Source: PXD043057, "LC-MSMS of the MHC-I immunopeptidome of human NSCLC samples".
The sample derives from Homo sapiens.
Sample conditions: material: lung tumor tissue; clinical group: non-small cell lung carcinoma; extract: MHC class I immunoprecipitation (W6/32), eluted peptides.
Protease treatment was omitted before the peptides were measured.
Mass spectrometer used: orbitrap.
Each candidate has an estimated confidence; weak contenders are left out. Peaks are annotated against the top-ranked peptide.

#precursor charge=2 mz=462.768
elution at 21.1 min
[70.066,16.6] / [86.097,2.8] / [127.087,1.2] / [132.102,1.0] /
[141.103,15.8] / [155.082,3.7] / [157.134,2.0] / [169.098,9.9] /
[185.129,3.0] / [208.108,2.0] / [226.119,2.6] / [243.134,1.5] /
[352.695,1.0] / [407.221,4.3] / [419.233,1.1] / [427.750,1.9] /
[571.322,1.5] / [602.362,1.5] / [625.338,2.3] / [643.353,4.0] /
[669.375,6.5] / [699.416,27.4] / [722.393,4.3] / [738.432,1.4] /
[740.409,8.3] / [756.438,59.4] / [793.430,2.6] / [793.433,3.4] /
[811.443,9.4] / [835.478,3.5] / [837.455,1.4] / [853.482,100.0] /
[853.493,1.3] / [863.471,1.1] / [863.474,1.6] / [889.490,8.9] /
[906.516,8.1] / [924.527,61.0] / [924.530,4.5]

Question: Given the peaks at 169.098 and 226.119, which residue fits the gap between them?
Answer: They sit 57.021 apart, and that matches glycine (G) (residue mass 57.021).

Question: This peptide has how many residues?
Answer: Residue count: 9.

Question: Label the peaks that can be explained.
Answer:
- y(1) +L, 132.10
- y(5), 602.36
- y(6) +P, 699.42
- y(7) +G, 756.44
- y(8) +P, 853.49
- b(2) +AP, 169.10
- b(3) +G, 226.12
- b(8), 793.43
- y(2)-18, 243.13
- y(7)-18, 738.43
- y(8)-18, 835.48
- b(3)-18, 208.11
- a(2), 141.10
- parent, 924.53
- imm P, 70.07
- imm L/I, 86.10

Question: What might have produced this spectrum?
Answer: APGPGRKEL
P(correct): 0.99
Also possible: none found

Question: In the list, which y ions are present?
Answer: y1, y5, y6, y7 and y8.

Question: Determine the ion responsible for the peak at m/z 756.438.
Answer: The ion y(7) gives the peak at m/z 756.438; it corresponds to the last 7 residues (GPGRKEL), charge 1+.